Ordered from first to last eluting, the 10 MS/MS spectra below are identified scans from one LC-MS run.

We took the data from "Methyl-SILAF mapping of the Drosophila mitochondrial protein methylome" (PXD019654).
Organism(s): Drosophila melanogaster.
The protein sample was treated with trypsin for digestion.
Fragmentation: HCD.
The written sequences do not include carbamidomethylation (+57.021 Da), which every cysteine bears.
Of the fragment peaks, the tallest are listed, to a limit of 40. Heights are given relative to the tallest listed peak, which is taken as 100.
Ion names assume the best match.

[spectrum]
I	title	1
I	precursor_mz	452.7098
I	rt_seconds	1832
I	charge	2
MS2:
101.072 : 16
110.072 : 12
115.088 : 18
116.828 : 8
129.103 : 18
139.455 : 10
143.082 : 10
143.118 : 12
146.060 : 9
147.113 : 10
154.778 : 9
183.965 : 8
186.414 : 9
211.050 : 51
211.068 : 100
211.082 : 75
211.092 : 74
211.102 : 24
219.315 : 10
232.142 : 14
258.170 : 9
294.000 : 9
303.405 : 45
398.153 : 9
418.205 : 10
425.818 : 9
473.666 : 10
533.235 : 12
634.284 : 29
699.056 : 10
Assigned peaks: y2 = 232.142 | y4 = 418.205 | y5 = 533.235 | y6 = 634.284 | b2 = 143.082 | a2 = 115.088 | immonium Q = 101.072
Call: AAQTDADGR
Match confidence: 90%

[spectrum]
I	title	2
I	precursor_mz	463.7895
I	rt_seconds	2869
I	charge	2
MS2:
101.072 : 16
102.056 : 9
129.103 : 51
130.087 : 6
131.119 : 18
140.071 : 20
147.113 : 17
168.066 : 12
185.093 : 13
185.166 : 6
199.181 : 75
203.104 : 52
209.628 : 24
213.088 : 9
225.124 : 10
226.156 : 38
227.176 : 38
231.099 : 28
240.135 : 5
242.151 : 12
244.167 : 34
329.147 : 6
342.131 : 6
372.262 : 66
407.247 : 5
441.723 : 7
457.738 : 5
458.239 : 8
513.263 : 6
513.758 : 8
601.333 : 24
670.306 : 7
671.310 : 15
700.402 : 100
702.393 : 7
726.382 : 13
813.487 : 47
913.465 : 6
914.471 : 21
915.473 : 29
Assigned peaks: y1 = 147.113 | y3 = 372.262 | y5 = 601.333 | y6 = 700.402 | y7 = 813.487 | y7++ = 407.247 | b2 = 227.176 | y1-H2O = 129.103 | y1-NH3 = 130.087 | a2 = 199.181 | DP-CO internal = 185.093 | DP internal = 213.088 | PK internal = 226.156 | VND internal = 329.147
Call: ILVNDPKK
Match confidence: 99%

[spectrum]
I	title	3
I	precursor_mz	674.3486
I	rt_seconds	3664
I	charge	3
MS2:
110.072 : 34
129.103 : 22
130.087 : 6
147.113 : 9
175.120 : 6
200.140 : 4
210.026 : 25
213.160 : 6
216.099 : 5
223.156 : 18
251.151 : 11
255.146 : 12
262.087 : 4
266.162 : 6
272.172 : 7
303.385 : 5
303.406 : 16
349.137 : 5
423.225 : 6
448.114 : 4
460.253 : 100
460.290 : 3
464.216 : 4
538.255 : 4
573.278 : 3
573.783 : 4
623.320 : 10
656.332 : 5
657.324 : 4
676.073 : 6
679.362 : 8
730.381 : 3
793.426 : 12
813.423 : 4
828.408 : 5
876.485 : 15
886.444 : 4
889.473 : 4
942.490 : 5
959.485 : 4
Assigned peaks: y1 = 147.113 | y3 = 423.225 | y4 = 538.255 | y7 = 876.485 | y15++ = 942.490 | b2 = 251.151 | b9++ = 573.278 | y1-H2O = 129.103 | y1-NH3 = 130.087 | b7-NH3 = 828.408 | a2 = 223.156 | PLKDFE internal = 730.381 | immonium H = 110.072 | b9++ M+1 = 573.783
Call: HIEAHKEHYPLKDFEK
Match confidence: 90%

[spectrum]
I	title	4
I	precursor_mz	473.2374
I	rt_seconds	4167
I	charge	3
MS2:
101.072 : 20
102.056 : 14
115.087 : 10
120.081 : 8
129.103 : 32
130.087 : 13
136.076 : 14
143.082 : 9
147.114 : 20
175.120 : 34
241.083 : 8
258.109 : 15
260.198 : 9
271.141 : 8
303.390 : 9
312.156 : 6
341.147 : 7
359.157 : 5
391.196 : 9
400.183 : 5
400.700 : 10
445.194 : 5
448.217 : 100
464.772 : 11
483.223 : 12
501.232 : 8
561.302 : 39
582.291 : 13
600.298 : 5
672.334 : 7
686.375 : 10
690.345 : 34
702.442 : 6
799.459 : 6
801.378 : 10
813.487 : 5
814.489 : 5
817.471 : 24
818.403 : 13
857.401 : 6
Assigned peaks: y1 = 175.120 | y3 = 391.196 | y4 = 448.217 | y5 = 561.302 | y6 = 690.345 | y7 = 818.403 | b2 = 143.082 | b3 = 271.141 | b4 = 400.183 | b5 = 501.232 | b6 = 600.298 | b8 = 857.401 | y6-H2O = 672.334 | y7-NH3 = 801.378 | y7-H2O++ = 400.700 | b5-H2O = 483.223 | b6-H2O = 582.291 | a2 = 115.087 | QE internal = 258.109 | QET-H2O internal = 341.147 | QET internal = 359.157 | immonium Q = 101.072 | immonium E = 102.056
Call: AAQETVQELGSER
Match confidence: 99%

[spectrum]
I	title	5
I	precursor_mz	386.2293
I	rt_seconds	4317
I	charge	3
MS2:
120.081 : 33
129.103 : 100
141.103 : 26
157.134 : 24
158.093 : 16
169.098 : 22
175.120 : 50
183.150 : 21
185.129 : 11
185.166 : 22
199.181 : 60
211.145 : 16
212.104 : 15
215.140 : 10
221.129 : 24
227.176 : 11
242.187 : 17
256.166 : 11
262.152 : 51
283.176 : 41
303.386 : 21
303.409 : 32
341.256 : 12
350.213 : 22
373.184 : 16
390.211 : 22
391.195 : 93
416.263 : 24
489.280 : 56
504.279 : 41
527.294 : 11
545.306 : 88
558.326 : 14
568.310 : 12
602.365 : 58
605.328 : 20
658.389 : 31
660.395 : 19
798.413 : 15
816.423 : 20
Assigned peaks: y1 = 175.120 | y2 = 262.152 | y3 = 391.195 | y4 = 504.279 | y5 = 605.328 | y7 = 816.423 | b2 = 242.187 | b3 = 341.256 | y1-NH3 = 158.093 | y3-H2O = 373.184 | y7-H2O = 798.413 | b4-NH3++ = 211.145
Call: IKVPNTLESR
Match confidence: 99%

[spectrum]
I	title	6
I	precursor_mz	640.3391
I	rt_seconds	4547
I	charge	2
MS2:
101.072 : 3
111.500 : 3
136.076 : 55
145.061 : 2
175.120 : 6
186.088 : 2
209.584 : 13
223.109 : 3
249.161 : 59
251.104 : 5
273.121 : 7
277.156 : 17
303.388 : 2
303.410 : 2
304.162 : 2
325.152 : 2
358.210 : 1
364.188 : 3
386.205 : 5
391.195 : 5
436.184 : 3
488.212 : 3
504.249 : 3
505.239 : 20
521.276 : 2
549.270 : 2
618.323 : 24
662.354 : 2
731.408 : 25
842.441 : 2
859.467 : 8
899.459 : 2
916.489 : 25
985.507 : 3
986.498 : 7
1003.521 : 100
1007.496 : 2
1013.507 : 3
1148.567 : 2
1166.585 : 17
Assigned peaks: y1 = 175.120 | y2 = 304.162 | y3 = 391.195 | y4 = 505.239 | y5 = 618.323 | y6 = 731.408 | y7 = 859.467 | y8 = 916.489 | y9 = 1003.521 | y10 = 1166.585 | b2 = 277.156 | b3 = 364.188 | b5 = 549.270 | b6 = 662.354 | y4-NH3 = 488.212 | y7-NH3 = 842.441 | y8-NH3 = 899.459 | y9-H2O = 985.507 | y9-NH3 = 986.498 | y10-H2O = 1148.567 | a2 = 249.161 | a5 = 521.276 | SG internal = 145.061 | GQ internal = 186.088 | YS-CO internal = 223.109 | YS internal = 251.104 | SGQ internal = 273.121 | SGQL internal = 386.205 | YSGQ internal = 436.184 | immonium Q = 101.072 | immonium Y = 136.076
Call: IYSGQLINSER
Match confidence: 99%

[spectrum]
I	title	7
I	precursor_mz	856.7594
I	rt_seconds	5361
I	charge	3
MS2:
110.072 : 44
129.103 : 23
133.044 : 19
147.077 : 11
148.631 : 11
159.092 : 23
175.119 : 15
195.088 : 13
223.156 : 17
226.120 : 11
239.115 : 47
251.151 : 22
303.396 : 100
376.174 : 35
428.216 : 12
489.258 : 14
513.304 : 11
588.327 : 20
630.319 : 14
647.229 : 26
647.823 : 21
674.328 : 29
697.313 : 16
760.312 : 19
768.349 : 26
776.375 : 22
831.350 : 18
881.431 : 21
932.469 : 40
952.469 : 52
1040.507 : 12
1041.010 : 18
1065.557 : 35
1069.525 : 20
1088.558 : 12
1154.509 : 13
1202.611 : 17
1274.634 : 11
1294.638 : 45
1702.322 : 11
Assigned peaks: y1 = 175.119 | y7 = 776.375 | y9 = 932.469 | y10 = 1069.525 | y12 = 1294.638 | y12++ = 647.823 | y19++ = 1040.507 | b2 = 239.115 | b3 = 376.174 | b4 = 489.258 | b5 = 588.327 | b10 = 1088.558 | b11 = 1274.634 | b18-NH3++ = 952.469 | HG internal = 195.088 | HL-CO internal = 223.156 | PQ internal = 226.120 | HL internal = 251.151 | immonium H = 110.072 | immonium C(cam) = 133.044 | immonium W = 159.092 | y19++ M+1 = 1041.010
Call: THHLVTVENGWPQHGVGAEICAR
Match confidence: 90%

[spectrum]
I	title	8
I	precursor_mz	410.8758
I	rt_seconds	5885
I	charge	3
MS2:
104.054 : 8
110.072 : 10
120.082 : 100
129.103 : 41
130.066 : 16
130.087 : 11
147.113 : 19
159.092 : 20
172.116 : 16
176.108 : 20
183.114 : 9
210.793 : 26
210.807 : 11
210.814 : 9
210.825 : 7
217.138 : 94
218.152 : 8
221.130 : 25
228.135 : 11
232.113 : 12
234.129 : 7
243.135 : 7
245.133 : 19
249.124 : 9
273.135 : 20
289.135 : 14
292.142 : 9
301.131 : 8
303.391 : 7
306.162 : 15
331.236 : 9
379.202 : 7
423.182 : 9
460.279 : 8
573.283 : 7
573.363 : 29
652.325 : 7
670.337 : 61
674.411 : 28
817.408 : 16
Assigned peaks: y1 = 147.113 | y3 = 379.202 | y5 = 573.283 | y6 = 670.337 | y7 = 817.408 | b2 = 228.135 | y1-H2O = 129.103 | y1-NH3 = 130.087 | y6-H2O = 652.325 | PGH internal = 292.142 | PGHM internal = 423.182 | immonium M = 104.054 | immonium H = 110.072 | immonium F = 120.082 | immonium W = 159.092
Call: INWFPGHMTK
Match confidence: 99%

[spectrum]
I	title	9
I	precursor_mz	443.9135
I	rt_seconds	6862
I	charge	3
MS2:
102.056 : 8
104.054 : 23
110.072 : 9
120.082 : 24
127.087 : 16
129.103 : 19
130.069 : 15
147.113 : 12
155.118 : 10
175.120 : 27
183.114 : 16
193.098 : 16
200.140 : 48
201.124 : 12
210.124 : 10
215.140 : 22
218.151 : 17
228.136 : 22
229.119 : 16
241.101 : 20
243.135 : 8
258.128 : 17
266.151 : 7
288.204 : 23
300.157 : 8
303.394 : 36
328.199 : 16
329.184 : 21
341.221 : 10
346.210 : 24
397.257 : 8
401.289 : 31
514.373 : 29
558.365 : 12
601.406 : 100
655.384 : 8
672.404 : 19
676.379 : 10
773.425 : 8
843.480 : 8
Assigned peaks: y1 = 147.113 | y2 = 218.151 | y3 = 346.210 | y5 = 558.365 | y6 = 672.404 | b2 = 228.136 | b3 = 341.221 | y1-H2O = 129.103 | y2-NH3 = 201.124 | y3-H2O = 328.199 | y3-NH3 = 329.184 | y6-NH3 = 655.384 | b2-H2O = 210.124 | a2 = 200.140 | LEG internal = 300.157 | immonium E = 102.056 | immonium M = 104.054
Call: NLLEGMNLVQAK
Match confidence: 99%

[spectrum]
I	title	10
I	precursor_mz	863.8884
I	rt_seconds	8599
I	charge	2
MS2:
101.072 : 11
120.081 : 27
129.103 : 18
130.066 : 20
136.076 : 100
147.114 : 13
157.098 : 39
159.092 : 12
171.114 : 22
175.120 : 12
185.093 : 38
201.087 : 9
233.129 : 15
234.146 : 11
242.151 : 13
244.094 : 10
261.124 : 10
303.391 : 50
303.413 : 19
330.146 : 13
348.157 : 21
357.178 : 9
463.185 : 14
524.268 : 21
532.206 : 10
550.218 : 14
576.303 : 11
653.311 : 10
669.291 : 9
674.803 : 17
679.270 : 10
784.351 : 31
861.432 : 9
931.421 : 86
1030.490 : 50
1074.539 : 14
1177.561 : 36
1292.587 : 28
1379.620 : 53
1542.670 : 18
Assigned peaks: y1 = 175.120 | y4 = 524.268 | y5 = 653.311 | y6 = 784.351 | y7 = 931.421 | y8 = 1030.490 | y9 = 1177.561 | y10 = 1292.587 | y11 = 1379.620 | y12 = 1542.670 | b2 = 185.093 | b3 = 348.157 | b5 = 550.218 | b3-H2O = 330.146 | b5-H2O = 532.206 | b6-H2O = 679.270 | a2 = 157.098 | EA internal = 201.087 | PY-CO internal = 233.129 | PY internal = 261.124 | PYSD internal = 463.185 | immonium F = 120.081 | immonium Y = 136.076
Call: SPYSDFVFMEAMFR
Match confidence: 99%